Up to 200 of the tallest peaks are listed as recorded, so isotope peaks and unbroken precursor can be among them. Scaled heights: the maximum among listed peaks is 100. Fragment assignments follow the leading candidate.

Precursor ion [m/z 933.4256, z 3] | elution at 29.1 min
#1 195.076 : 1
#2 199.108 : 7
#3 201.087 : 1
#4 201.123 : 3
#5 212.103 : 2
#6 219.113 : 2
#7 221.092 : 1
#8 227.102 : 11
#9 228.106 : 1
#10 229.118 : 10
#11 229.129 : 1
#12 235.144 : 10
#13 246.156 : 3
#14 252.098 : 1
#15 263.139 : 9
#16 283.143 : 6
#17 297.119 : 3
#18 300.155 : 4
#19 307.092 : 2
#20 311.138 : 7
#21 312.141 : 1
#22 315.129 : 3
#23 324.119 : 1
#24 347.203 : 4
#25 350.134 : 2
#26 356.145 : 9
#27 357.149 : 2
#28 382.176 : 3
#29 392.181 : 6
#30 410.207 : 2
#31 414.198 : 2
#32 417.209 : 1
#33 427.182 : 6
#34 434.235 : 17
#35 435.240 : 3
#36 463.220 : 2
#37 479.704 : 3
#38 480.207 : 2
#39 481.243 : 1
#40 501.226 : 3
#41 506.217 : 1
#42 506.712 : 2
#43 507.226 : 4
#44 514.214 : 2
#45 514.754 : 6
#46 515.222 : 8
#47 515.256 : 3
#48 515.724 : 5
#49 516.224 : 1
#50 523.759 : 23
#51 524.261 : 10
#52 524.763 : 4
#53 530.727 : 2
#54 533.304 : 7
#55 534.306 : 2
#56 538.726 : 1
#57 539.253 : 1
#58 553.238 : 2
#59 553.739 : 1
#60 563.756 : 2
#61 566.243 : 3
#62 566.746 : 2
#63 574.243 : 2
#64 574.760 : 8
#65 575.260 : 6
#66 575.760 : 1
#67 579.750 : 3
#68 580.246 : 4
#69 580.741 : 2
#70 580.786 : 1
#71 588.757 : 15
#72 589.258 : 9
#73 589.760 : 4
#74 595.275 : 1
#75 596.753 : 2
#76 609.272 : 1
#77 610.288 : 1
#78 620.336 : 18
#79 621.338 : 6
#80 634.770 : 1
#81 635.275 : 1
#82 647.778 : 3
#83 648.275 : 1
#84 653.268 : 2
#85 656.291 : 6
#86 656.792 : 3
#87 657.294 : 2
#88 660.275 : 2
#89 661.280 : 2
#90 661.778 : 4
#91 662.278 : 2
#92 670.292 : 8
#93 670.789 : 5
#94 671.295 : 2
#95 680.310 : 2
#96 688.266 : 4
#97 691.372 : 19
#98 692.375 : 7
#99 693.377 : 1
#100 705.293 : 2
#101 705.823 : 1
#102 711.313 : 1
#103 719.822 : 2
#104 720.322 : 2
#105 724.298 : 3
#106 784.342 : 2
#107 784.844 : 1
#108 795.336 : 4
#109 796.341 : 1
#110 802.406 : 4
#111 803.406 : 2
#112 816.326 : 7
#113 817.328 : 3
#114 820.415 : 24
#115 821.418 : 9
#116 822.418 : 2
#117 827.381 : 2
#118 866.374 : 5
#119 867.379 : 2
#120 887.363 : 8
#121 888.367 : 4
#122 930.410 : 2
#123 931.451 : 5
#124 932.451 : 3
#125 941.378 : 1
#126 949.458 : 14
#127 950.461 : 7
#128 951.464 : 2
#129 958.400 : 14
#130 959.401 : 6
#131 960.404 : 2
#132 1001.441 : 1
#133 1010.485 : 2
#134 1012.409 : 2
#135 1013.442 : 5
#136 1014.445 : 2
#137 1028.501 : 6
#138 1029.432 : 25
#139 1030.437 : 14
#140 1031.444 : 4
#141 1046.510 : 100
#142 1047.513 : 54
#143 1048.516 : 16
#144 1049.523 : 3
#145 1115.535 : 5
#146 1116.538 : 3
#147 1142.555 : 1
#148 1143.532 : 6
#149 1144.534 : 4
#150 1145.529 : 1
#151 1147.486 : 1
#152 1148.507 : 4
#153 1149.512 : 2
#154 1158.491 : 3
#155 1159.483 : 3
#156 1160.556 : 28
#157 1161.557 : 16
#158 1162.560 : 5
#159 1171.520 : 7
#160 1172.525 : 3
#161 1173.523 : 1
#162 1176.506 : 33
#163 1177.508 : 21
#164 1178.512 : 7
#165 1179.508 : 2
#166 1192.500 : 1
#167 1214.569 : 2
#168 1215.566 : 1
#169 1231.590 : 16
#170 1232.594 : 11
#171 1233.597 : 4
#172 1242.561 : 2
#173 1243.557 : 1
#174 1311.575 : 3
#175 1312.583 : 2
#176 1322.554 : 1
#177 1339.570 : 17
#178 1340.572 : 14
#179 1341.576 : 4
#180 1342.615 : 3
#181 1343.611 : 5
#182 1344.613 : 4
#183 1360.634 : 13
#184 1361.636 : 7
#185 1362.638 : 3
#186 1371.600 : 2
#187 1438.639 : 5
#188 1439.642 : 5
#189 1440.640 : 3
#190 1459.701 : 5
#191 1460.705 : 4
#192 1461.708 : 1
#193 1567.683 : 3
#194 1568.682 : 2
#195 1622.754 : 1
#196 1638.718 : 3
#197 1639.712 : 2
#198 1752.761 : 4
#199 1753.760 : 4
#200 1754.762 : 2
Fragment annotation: 246.16 y2+, 347.20 y3+, 434.24 y4+, 533.30 y5+, 620.34 y6+, 691.37 y7+, 820.42 y8+, 949.46 y9+, 1046.51 y10+, 523.76 y10++, 1160.56 y11+, 580.79 y11++, 1231.59 y12+, 1360.63 y13+, 1459.70 y14+, 1622.75 y15+, 221.09 b2+, 350.13 b3+, 688.27 b6+, 816.33 b7+, 887.36 b8+, 958.40 b9+, 479.70 b9++, 1029.43 b10+, 515.22 b10++, 1176.51 b11+, 588.76 b11++, 1339.57 b12+, 670.29 b12++, 1438.64 b13+, 719.82 b13++, 1567.68 b14+, 784.34 b14++, 1638.72 b15+, 1752.76 b16+, 229.13 y2-NH3+, 417.21 y4-NH3+, 802.41 y8-H2O+, 931.45 y9-H2O+, 1028.50 y10-H2O+, 514.75 y10-H2O++, 1143.53 y11-NH3+, 1214.57 y12-NH3+, 1342.62 y13-H2O+, 1343.61 y13-NH3+, 1115.54 y21-H2O++, 941.38 b9-NH3+, 1012.41 b10-NH3+, 506.22 b10-H2O++, 506.71 b10-NH3++, 1158.49 b11-H2O+, 1159.48 b11-NH3+, 579.75 b11-H2O++, 580.25 b11-NH3++, 1322.55 b12-NH3+, 661.28 b12-H2O++, 661.78 b12-NH3++, 711.31 b13-NH3++, 660.28 a6+, 930.41 a9+, 1001.44 a10+, 1148.51 a11+, 1311.58 a12+, 199.11 int PE-CO, 201.09 int EA, 201.12 int VE-CO, 212.10 int NP, 219.11 int AF, 227.10 int PE, 229.12 int VE, 235.14 int YV-CO, 263.14 int YV, 283.14 int FY-CO, 297.12 int EAN-H2O, 300.16 int VEA, 311.14 int FY, 315.13 int EAN, 356.15 int PEE, 382.18 int AFY, 392.18 int YVE, 410.21 int FYV, 414.20 int VEAN, 427.18 int PEEA, 463.22 int YVEA, 481.24 int AFYV, 514.21 int PEEAS, 539.25 int FYVE, 228.11 int PE iso1, 312.14 int FY iso1, 357.15 int PEE iso1, 435.24 y4+ iso1, 480.21 b9++ iso1, 515.26 y10-H2O++ iso1, 515.72 b10++ iso1, 516.22 b10++ iso2, 524.26 y10++ iso1, 524.76 y10++ iso2, 534.31 y5+ iso1, 589.26 b11++ iso1, 589.76 b11++ iso2, 621.34 y6+ iso1, 662.28 b12-NH3++ iso1, 670.79 b12++ iso1, 671.30 b12++ iso2, 692.38 y7+ iso1, 693.38 y7+ iso2, 720.32 b13++ iso1, 784.84 b14++ iso1, 803.41 y8-H2O+ iso1, 817.33 b7+ iso1, 821.42 y8+ iso1, 822.42 y8+ iso2, 888.37 b8+ iso1, 932.45 y9-H2O+ iso1, 950.46 y9+ iso1, 951.46 y9+ iso2, 959.40 b9+ iso1, 960.40 b9+ iso2, 1030.44 b10+ iso1, 1031.44 b10+ iso2, 1047.51 y10+ iso1, 1048.52 y10+ iso2, 1049.52 y10+ iso3, 1144.53 y11-NH3+ iso1, 1145.53 y11-NH3+ iso2, 1149.51 a11+ iso1, 1161.56 y11+ iso1, 1162.56 y11+ iso2, 1177.51 b11+ iso1, 1178.51 b11+ iso2, 1179.51 b11+ iso3, 1215.57 y12-NH3+ iso1, 1232.59 y12+ iso1, 1233.60 y12+ iso2, 1312.58 a12+ iso1, 1340.57 b12+ iso1, 1341.58 b12+ iso2, 1344.61 y13-NH3+ iso1, 1361.64 y13+ iso1, 1362.64 y13+ iso2, 1439.64 b13+ iso1, 1440.64 b13+ iso2, 1460.71 y14+ iso1, 1461.71 y14+ iso2, 1568.68 b14+ iso1, 1639.71 b15+ iso1, 1753.76 b16+ iso1, 1754.76 b16+ iso2
Putative peptide: YGENSHQAAAFYVEANPEEASVSTAR
Match probability: 0.99
Modifications: none; Calculated mass: 2797.2580 Da; Precursor mass error: -1.1 ppm; Backbone bonds with an ion: 21 of 25; Source protein: Bifunctional purine biosynthesis protein PurH (purH, B6ENA8); Residues: 229-254; Organism: Aliivibrio salmonicida; Neutral mass: 2797.255 Da; Order not shown by the fragments: Y1-G2, N4-H6, A25-R26

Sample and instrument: Sample organism: Aliivibrio salmonicida LFI1238. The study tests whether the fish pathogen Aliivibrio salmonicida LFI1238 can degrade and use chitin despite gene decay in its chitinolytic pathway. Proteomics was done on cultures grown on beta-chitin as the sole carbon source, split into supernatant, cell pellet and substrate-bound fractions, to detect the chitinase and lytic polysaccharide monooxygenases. The peptides result from digestion with trypsin. The measurements used Q Exactive as the mass spectrometer and HCD for fragmentation.